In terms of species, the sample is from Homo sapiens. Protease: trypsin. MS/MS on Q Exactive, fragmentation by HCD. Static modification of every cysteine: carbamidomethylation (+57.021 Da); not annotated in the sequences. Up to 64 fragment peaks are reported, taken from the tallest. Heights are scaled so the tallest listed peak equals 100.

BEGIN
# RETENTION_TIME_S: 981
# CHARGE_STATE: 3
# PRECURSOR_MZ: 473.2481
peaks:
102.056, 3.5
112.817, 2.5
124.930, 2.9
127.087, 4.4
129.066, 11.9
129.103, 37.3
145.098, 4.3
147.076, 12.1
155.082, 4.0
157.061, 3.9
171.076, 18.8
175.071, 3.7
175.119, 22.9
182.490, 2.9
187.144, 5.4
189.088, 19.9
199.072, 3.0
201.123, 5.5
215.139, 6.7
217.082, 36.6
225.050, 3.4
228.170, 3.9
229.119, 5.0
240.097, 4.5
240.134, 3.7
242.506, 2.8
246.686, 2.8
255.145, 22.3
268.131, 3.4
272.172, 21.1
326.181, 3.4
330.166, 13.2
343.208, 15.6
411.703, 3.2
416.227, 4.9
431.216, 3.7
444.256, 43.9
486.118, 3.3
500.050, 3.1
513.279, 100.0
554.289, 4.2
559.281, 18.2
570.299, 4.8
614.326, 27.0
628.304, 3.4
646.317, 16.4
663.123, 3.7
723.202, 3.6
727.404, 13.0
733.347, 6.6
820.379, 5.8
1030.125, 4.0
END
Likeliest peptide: VKEQLSSSDTAPR [98%]
PTMs: none | Precursor error: +1.1 ppm | Explained intensity: 32% | Bonds covered: 9 of 12 | Species: Homo sapiens | Residues the ladder does not order: V1-K2, E3-L5
Ion assignments: 444.26 = y4, 175.12 = y1, 255.15 = y2-17, 272.17 = y2, 559.28 = y5, 646.32 = y6, 343.21 = y3, 733.35 = y7, 820.38 = y8, 228.17 = b2, 102.06 = E immonium, 628.30 = y6-18, 326.18 = y3-17